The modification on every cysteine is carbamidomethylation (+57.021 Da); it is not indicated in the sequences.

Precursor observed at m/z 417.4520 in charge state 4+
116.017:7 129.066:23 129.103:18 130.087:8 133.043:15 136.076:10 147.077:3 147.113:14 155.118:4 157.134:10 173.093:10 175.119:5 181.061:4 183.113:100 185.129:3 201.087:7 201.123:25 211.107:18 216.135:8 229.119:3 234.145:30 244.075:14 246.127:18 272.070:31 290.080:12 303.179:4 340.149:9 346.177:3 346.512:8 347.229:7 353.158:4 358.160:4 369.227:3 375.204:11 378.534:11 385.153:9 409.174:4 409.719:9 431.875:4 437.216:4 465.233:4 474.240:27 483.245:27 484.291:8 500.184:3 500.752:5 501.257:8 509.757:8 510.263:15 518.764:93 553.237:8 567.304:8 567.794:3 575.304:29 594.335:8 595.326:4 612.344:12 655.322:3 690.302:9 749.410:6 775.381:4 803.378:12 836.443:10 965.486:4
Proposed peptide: EVECLAESHQHLSK (prob. 0.99)
Molecular formula: C69H111N21O25S; Calculated mass: 1665.7781 Da; Mass error: +0.5 ppm; Matched intensity: 63%; Bonds covered: 12 of 13; Observed mass: 1665.779 Da
Fragment matches: 129.103 (y1-H2O), 130.087 (y1-NH3), 133.043 (imm(C(cam))), 147.113 (y1), 157.134 (internal LA-CO), 173.093 (internal AE-CO), 185.129 (internal LA), 201.087 (internal AE), 201.123 (a2), 211.107 (b2-H2O), 216.135 (y2-H2O), 229.119 (b2), 234.145 (y2), 272.070 (internal EC-H2O), 290.080 (internal EC), 340.149 (b3-H2O), 346.177 (y9³⁺), 347.229 (y3), 353.158 (internal SHQ), 358.160 (b3), 375.204 (y6²⁺), 409.719 (y7-H2O²⁺), 437.216 (y11³⁺), 474.240 (y8-H2O²⁺), 483.245 (y8²⁺), 484.291 (y4), 500.184 (b4-H2O), 509.757 (y9-H2O²⁺), 518.764 (y9²⁺), 575.304 (y10²⁺), 594.335 (y5-H2O), 595.326 (y5-NH3), 612.344 (y5), 655.322 (y11²⁺), 749.410 (y6), 836.443 (y7), 965.486 (y8)

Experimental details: Source organism: Homo sapiens. Recorded for this sample: run type: fraction series; strain: Hep3B; material: cells; health: hepatocellular carcinoma; method: Q Exactive, data-dependent LC-MS/MS; fraction: fraction 21. Fragmentation method: HCD.